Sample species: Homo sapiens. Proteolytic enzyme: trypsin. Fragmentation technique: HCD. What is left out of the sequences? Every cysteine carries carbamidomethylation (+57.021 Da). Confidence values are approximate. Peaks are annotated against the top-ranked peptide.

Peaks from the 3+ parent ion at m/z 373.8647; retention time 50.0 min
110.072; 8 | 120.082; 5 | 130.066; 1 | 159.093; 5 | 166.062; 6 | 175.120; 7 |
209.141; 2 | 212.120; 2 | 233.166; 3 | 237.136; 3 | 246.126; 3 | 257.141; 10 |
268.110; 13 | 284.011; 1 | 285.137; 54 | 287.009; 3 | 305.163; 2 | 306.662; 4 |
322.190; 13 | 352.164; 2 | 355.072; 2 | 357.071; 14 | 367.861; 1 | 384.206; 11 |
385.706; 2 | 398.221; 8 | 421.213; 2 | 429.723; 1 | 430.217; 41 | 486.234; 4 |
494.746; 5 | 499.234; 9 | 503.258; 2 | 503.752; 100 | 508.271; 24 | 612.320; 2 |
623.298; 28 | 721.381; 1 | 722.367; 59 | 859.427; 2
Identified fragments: imm(H) 110.072, imm(F) 120.082, imm(W) 159.093, y1 175.120, internal HV-CO 209.141, a2 233.166, internal HV 237.136, y3-NH3^2 246.126, internal FH-CO 257.141, internal FH 285.137, y2-NH3 305.163, b5^2 306.662, y2 322.190, internal HVN(deam) 352.164, prec-H2O^3 367.861, internal FHV 384.206, b3 398.221, y6^2 430.217, internal FHVN(deam) 499.234, y7^2 503.752, y3 508.271, b5 612.320, y4 623.298, y5 722.367, y6 859.427
Candidates, best first:
1. IFHVN(deam)WFR	high, 99%
Mods: deamidation on N5 | Calculated mass: 1118.5661 Da | Mass error: +5.5 ppm | Matched intensity: 87% | Order not fixed by the main ion series: none